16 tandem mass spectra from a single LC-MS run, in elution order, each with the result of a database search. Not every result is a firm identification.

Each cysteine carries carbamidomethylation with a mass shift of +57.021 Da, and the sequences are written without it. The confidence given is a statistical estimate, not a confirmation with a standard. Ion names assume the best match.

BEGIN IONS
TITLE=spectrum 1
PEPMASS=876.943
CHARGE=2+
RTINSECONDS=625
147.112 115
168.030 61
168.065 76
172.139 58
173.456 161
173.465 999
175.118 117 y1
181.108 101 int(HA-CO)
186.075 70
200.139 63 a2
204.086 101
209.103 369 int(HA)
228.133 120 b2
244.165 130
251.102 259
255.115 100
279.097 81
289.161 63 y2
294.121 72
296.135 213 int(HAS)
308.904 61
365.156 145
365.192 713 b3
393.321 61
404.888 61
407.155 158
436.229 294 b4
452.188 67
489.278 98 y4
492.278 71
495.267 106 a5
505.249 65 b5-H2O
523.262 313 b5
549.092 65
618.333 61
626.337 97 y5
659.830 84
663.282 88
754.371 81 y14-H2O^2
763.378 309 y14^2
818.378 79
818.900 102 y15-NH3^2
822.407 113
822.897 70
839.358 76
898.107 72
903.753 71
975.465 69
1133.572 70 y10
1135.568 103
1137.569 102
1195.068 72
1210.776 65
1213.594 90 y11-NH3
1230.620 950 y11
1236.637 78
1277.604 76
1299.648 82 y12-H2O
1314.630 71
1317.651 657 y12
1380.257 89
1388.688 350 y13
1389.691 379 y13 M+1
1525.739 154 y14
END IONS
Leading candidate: VQHASPSGTYVHTVNR
Estimated confidence: confident, 99%
Also possible: none close

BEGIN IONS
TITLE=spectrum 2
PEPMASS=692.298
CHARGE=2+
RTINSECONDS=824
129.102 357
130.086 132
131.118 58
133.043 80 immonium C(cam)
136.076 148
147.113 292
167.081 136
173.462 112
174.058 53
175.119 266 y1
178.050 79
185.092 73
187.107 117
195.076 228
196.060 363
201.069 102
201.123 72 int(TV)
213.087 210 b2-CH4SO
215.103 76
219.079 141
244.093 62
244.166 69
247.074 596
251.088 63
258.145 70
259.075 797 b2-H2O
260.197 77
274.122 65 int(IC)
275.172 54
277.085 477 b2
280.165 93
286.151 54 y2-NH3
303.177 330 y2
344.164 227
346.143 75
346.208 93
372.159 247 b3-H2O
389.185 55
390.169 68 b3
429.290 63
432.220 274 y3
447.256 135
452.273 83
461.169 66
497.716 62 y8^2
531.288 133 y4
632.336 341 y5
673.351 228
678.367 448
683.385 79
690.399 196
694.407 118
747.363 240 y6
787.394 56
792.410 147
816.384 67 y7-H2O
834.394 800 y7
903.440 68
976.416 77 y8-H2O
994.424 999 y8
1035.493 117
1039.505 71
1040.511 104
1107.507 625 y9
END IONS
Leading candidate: EM[Oxidation]ICSDTVEQR
Estimated confidence: confident, 99%
Also possible: none close

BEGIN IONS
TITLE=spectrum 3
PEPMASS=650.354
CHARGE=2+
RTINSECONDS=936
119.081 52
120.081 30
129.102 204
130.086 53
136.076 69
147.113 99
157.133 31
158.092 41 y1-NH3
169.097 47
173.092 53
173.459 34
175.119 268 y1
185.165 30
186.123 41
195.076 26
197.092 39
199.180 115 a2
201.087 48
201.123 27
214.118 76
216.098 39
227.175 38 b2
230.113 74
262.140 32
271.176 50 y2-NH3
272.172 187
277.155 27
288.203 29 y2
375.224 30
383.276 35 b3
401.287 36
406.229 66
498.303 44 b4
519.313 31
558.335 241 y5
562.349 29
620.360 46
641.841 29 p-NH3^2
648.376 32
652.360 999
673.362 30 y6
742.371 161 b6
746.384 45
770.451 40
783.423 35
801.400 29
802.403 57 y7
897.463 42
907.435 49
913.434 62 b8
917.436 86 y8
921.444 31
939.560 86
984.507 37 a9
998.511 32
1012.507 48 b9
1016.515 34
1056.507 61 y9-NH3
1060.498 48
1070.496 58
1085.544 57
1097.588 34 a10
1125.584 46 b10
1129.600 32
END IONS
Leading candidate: IIRDEDGNVLR
Estimated confidence: confident, 99%
Also possible: none close

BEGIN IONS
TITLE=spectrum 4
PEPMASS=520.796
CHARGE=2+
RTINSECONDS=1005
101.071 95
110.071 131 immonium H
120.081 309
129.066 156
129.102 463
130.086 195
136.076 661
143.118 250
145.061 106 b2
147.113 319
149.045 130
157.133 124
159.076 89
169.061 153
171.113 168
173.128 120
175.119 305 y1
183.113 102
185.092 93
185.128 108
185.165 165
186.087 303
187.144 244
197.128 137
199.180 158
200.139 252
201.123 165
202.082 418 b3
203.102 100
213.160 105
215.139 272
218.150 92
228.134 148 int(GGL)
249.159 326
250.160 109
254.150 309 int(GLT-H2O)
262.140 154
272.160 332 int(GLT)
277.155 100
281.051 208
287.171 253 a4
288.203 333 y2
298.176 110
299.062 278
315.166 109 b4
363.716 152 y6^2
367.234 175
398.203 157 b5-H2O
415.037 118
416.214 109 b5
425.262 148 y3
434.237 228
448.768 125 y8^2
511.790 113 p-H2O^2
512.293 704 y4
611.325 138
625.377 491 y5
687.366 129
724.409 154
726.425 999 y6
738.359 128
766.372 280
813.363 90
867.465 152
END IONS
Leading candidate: SGGLTISHLR
Estimated confidence: confident, 99%
Also possible: none close

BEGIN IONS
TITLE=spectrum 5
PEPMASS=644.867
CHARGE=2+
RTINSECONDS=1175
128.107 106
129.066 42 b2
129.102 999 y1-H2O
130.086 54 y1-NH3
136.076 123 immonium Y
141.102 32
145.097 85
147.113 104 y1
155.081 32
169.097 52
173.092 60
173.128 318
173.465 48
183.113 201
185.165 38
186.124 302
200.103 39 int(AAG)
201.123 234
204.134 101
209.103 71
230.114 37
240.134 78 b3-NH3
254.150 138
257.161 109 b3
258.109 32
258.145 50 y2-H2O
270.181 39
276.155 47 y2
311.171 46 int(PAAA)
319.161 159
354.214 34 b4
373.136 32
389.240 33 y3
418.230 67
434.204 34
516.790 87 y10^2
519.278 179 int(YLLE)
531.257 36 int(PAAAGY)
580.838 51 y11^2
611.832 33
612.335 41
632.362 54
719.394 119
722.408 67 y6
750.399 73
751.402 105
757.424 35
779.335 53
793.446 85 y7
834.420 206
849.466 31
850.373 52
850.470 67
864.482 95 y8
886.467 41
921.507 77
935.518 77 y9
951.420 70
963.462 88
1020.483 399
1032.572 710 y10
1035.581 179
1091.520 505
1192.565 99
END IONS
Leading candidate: AGKPAAAGYLLEK
Estimated confidence: confident, 99%
Also possible: none close

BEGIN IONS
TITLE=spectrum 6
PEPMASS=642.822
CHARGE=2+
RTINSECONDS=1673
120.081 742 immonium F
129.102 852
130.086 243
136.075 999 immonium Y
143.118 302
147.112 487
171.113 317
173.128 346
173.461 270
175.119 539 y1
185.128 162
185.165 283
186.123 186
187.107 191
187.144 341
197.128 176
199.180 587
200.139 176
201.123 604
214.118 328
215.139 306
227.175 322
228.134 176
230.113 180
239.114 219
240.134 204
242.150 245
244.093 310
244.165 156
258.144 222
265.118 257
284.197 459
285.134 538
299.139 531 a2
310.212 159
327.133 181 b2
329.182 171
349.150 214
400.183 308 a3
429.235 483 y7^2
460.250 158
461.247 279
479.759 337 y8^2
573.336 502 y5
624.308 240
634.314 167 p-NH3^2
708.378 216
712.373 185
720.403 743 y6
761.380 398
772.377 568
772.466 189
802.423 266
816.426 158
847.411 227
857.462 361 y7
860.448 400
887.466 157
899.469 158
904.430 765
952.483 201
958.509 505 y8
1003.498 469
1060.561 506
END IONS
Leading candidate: YYTHFTSPIR
Estimated confidence: confident, 99%
Also possible: none close

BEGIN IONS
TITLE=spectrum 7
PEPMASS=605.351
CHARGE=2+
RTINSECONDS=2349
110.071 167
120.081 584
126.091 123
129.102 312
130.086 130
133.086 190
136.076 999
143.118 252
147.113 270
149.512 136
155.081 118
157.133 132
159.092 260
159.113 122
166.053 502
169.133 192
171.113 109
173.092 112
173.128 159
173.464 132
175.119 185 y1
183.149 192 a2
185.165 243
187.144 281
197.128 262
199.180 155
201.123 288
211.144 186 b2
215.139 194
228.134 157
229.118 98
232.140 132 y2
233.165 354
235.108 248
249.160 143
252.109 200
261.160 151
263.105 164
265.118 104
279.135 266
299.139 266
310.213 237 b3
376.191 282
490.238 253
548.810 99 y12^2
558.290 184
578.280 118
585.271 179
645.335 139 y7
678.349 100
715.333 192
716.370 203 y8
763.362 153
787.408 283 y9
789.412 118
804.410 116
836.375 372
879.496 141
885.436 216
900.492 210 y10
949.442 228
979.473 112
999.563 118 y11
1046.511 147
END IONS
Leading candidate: IPVIAAGGIADGR
Estimated confidence: probable, 85%
Also possible: none close

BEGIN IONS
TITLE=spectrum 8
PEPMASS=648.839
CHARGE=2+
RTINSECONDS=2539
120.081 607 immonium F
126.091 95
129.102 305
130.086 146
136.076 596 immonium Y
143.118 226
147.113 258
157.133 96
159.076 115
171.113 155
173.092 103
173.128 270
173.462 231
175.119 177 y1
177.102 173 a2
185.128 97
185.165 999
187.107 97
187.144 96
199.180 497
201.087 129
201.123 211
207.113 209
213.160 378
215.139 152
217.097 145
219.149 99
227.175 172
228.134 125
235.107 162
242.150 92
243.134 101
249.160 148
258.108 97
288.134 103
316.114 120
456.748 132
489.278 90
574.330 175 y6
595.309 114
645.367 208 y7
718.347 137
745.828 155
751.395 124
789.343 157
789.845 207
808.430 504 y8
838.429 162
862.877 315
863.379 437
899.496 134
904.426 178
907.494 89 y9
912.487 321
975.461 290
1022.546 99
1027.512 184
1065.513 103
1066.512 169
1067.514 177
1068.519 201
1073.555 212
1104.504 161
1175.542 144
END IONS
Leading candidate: GFANVYAGAIGTR
Estimated confidence: probable, 90%
Also possible: none close

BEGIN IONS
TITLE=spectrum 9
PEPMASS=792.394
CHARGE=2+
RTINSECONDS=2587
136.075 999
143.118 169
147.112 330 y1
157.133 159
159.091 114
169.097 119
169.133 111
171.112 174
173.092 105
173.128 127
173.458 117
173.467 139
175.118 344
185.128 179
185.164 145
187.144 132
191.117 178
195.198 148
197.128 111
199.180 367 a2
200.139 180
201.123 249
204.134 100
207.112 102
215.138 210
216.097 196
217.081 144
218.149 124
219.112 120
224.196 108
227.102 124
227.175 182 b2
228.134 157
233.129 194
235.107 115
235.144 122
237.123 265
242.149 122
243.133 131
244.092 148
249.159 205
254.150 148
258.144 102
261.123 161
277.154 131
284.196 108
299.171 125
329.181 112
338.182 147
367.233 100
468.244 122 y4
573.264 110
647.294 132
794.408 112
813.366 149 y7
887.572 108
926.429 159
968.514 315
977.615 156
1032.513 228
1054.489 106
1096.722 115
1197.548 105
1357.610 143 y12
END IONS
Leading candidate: LLSETNITDESFSK
Estimated confidence: probable, 90%
Also possible: none close

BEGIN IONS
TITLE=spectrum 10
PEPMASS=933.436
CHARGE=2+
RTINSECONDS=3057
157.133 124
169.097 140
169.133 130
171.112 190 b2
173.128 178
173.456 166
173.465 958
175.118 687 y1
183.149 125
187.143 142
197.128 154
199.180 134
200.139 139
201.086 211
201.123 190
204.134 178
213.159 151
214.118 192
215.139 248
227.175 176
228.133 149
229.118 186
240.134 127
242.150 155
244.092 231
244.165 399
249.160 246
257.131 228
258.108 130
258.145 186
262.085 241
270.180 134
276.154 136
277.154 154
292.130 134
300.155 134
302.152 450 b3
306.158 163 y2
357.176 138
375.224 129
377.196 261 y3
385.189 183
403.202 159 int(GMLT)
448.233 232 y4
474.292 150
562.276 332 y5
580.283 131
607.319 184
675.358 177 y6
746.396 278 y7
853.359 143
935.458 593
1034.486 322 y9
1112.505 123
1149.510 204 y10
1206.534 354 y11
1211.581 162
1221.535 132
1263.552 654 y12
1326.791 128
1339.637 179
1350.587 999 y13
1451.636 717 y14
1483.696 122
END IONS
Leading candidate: IGMLTSGGDCQALNAAMR
Estimated confidence: confident, 99%
Also possible: none close

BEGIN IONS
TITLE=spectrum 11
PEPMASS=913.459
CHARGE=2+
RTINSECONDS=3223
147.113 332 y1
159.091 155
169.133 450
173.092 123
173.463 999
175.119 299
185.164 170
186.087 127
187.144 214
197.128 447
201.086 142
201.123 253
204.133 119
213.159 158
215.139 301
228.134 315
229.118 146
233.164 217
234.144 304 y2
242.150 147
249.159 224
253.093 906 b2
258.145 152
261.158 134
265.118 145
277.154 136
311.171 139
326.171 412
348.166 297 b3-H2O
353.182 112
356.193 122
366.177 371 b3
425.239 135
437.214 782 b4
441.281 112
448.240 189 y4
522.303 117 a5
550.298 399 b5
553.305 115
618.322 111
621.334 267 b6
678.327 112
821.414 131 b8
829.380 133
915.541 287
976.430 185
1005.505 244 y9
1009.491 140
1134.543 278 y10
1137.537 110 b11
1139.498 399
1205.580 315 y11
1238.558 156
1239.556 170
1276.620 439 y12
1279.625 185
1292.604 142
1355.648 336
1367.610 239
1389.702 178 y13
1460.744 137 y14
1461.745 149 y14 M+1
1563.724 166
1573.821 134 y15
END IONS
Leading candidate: HDLAIAAEGMQQLVDSK
Estimated confidence: possible, 50%
Also possible: HDLALAAEGMQQLVDSK, possible, 50%

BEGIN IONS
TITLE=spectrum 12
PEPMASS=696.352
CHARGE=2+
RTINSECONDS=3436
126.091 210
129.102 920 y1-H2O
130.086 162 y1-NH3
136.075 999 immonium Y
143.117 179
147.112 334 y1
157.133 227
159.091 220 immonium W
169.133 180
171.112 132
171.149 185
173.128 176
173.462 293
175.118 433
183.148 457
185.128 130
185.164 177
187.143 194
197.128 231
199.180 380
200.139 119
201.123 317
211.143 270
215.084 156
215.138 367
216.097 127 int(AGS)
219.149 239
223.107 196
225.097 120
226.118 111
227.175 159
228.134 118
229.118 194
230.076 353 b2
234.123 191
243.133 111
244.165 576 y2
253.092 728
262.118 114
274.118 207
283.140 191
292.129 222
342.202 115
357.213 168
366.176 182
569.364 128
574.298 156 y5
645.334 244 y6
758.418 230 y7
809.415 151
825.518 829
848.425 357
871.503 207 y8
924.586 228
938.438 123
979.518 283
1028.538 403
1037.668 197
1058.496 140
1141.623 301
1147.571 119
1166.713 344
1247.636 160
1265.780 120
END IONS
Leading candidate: DNYQLLAGSWPK
Estimated confidence: possible, 50%
Also possible: DNYQILAGSWPK, possible, 50%

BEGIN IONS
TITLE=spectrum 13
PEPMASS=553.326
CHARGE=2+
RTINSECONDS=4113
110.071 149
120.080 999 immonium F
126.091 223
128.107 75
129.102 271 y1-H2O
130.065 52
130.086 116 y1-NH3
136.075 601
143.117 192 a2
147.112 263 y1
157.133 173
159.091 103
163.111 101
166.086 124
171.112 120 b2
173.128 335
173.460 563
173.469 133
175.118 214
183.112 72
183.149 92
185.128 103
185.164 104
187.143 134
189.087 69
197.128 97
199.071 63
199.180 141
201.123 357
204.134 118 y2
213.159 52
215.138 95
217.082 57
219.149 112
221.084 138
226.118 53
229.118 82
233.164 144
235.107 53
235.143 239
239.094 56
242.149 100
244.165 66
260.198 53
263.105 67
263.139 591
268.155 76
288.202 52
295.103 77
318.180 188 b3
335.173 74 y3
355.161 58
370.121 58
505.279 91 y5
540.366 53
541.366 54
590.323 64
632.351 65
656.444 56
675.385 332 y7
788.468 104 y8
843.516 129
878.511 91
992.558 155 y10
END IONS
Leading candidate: IGFIGLGIMGK
Estimated confidence: confident, 99%
Also possible: none close

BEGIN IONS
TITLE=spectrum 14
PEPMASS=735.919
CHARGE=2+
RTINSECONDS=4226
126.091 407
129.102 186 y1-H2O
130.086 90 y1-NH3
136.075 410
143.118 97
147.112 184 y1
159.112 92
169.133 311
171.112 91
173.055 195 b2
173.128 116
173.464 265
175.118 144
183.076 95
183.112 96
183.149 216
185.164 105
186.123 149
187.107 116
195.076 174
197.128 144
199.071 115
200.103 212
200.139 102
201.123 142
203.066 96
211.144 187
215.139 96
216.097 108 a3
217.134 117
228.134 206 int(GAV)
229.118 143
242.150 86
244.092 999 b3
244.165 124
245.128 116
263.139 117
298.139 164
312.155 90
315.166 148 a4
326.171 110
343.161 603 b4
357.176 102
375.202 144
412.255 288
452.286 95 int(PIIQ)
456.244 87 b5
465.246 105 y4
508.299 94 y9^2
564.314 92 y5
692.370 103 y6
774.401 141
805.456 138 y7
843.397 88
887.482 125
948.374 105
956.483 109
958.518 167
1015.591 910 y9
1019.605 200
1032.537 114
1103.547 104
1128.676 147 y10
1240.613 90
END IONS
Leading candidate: DGAVLPIIQVNGFK
Estimated confidence: confident, 99%
Also possible: none close

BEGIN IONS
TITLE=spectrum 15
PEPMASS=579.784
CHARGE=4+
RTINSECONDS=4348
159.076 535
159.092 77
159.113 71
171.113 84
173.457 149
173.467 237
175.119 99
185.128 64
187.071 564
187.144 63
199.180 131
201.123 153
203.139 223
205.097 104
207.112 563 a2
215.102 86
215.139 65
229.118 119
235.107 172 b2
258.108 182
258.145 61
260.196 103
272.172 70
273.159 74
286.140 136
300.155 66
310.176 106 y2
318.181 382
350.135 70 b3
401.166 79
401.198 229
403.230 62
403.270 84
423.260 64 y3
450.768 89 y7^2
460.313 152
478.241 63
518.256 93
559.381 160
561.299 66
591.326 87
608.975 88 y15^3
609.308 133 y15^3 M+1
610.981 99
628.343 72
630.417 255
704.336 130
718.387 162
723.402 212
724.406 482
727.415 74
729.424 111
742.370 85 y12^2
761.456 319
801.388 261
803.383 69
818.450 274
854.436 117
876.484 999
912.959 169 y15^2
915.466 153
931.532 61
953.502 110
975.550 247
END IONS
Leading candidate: YADAAPMLHEMADLHNILYK
Estimated confidence: probable, 90%
Also possible: none close

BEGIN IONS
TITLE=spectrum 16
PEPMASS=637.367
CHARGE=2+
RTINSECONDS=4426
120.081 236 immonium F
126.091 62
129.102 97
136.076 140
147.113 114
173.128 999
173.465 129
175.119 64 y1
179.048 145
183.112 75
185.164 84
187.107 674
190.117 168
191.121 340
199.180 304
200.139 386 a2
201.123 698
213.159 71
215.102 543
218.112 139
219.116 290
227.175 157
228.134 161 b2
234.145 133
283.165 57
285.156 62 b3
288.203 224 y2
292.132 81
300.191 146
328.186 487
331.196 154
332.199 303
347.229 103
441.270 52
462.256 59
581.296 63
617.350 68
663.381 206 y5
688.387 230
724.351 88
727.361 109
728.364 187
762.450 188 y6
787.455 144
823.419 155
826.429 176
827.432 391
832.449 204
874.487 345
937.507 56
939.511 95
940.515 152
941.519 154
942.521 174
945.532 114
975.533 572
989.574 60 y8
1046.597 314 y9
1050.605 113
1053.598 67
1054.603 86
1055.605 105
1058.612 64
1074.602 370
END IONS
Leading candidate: NLGNLVFIDLR
Estimated confidence: confident, 99%
Also possible: none close

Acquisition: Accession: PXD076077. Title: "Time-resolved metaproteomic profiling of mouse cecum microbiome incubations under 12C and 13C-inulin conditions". Mouse cecal microbial communities were incubated anaerobically in diluted medium with inulin, either unlabeled or uniformly 13C-labeled, to trace substrate assimilation into proteins by proteomic stable isotope probing. Samples were taken over a 24-hour time course (0–24 h) with biological replicates and analysed by label-free metaproteomics. Enzymatic digestion was performed using trypsin. The instrument was Orbitrap Fusion, and the fragmentation method was HCD.